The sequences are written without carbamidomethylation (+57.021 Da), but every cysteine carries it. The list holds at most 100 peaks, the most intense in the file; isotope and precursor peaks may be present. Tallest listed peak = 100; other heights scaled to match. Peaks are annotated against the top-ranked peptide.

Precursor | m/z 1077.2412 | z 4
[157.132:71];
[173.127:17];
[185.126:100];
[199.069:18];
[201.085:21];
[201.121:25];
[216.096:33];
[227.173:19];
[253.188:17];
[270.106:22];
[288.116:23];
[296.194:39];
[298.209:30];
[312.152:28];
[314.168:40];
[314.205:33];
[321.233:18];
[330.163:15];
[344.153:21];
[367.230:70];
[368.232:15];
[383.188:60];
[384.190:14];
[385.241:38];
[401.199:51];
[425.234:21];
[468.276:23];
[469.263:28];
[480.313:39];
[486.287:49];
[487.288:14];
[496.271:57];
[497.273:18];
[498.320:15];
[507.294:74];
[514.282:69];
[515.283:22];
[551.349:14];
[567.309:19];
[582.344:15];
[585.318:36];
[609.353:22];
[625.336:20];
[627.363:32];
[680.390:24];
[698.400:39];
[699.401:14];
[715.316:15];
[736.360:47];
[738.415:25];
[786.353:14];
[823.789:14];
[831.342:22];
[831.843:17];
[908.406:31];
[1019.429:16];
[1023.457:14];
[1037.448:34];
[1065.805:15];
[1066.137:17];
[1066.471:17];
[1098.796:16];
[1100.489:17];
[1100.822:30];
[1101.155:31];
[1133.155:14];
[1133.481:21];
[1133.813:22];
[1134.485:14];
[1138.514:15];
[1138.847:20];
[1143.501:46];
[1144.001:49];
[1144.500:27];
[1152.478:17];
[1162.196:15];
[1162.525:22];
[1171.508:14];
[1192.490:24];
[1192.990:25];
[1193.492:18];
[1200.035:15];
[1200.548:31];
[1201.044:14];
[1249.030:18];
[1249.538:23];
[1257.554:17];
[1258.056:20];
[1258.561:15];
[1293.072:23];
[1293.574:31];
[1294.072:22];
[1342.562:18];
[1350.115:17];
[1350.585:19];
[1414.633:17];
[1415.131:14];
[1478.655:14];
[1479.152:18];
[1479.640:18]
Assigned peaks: a2 (157.132), internal-SL-CO (173.127), b2 (185.126), internal-AE (201.085), internal-SL (201.121), internal-SQ (216.096), internal-LL (227.173), internal-AES-H2O (270.106), internal-AES (288.116), internal-SLL-H2O (296.194), internal-LLA (298.209), internal-ESL-H2O (312.152), b3 (314.168), internal-SLL (314.205), y2 (321.233), internal-ESL (330.163), internal-SQQ (344.153), b4-H2O (383.188), b4-H2O isotope (384.190), internal-SLLA (385.241), b4 (401.199), a5 (486.287), a5 isotope (487.288), b5-H2O (496.271), b5-H2O isotope (497.273), y4 (507.294), b5 (514.282), b5 isotope (515.283), b6-H2O (609.353), internal-PK[Label:13C(6)15N(2)]DYL (625.336), b6 (627.363), b7-H2O (680.390), b7 (698.400), b7 isotope (699.401), y6 (736.360), internal-PK[Label:13C(6)15N(2)]DYLL (738.415), y14-H3PO4 2+ (823.789), y8 (908.406), y9 (1037.448), y10 (1152.478), y20-H3PO4 2+ (1192.490), y20-H3PO4 2+ isotope (1192.990), y20-H3PO4 2+ 2nd isotope (1193.492), y21-H3PO4 2+ (1249.030), y21-H3PO4 2+ isotope (1249.538)
Leading candidate: LAESLLALSQQEELADLPK[Label:13C(6)15N(2)]DYLLS[Phospho]ES[Phospho]EDEGDNDGER[Label:13C(6)15N(4)]K[Label:13C(6)15N(2)] [near certain]
Chemical formula: C156[13C]18H281N37[15N]8O76P2 | Theoretical neutral mass: 4304.9349 Da | Share of listed intensity explained: 55% | Bond coverage: 12 of 36 | Protein match: U3 small nucleolar RNA-associated protein 14 homolog A (UTP14A, Q9BVJ6) | Taxon: Homo sapiens | Residues the ladder does not order: L1-A2, L8-E27, G30-D31, N32-D33, G34-E35, R36-K37

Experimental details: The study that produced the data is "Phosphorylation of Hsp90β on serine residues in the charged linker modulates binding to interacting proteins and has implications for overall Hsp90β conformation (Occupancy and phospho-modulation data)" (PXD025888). organism=Homo sapiens. Which instrument? Orbitrap Fusion.